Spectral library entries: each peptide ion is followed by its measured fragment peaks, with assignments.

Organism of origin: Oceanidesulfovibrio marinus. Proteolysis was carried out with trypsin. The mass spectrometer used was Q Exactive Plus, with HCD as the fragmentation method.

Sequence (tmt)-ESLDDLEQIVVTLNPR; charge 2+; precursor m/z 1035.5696
(115.060 37)
(115.065 24)
(115.116 27)
(115.121 17)
(175.119 12) "y1"
(230.170 44) "tag ion"
(255.145 36) "y2-17"
(262.151 12)
(272.171 50) "y2"
(331.217 21) "a1"
(359.212 68) "b1"
(369.188 21) "y3-17"
(386.214 19) "y3"
(446.244 31) "b2"
(473.328 18)
(516.257 14)
(559.328 24) "b3"
(600.346 40) "y5"
(636.829 26)
(674.355 92) "b4"
(699.414 25) "y6"
(789.382 100) "b5"
(798.482 29) "y7"
(902.467 23) "b6"
(911.567 14) "y8"
(1013.558 15)
(1026.563 44) "precursor-18^2+"
(1031.510 31) "b7"
(1039.626 24) "y9"
(1159.567 33) "b8"
(1168.669 20) "y10"
(1272.651 27) "b9"
(1281.752 68) "y11"
(1371.719 22) "b10"
(1396.779 51) "y12"
(1470.789 18) "b11"
(1511.807 19) "y13"
(1711.922 22) "y15"
(1912.006 15)
(1913.002 25)
Confidence: firm

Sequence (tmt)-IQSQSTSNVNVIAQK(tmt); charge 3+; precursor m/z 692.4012
(185.165 3)
(186.123 13) "int NV-28"
(202.082 5) "int SN"
(214.118 20) "int NV"
(230.170 13) "tag ion"
(252.671 4) "y2^2+"
(313.186 5) "int VNV"
(334.700 4)
(343.254 7) "b1"
(376.275 38) "y1"
(378.214 6)
(419.239 10)
(419.733 5)
(428.739 17)
(463.249 10)
(471.311 11) "b2"
(472.255 12)
(487.305 7) "y2-17"
(504.333 46) "y2"
(520.271 5)
(529.277 6)
(558.344 7) "b3"
(575.370 100) "y3"
(579.307 4)
(587.816 46)
(636.325 6)
(685.860 6)
(686.405 19) "b4"
(688.454 70) "y4"
(694.371 28)
(773.435 13) "b5"
(787.521 8) "y5"
(856.474 4) "b6-18"
(874.482 14) "b6"
(901.564 15) "y6"
(943.497 4) "b7-18"
(961.513 9) "b7"
(1075.557 18) "b8"
(1174.626 7) "b9"
(1288.667 6) "b10"
Confidence: firm

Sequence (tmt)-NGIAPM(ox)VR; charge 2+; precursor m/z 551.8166
(158.092 2) "y1-17"
(159.100 1)
(175.119 9) "y1"
(220.600 1)
(230.170 6) "tag ion"
(245.095 1)
(245.181 2)
(248.180 2)
(257.160 1) "y2-17"
(274.187 2) "y2"
(344.213 2) "b1"
(401.233 1) "b2"
(426.245 2)
(437.250 1)
(473.327 1)
(486.324 3) "a3"
(498.794 1)
(501.248 1) "y4-17"
(506.305 2)
(511.304 4)
(514.319 3) "b3"
(519.314 4)
(519.774 3)
(519.816 100) "precursor-64^2+"
(529.843 7)
(542.832 2)
(543.301 1) "precursor-17^2+"
(544.304 2)
(585.355 8) "b4"
(695.419 1) "y7-64"
(765.444 1) "b6-64"
(809.460 1)
(864.515 1) "b7-64"
(880.497 2)
(881.500 3)
(884.505 2)
Confidence: firm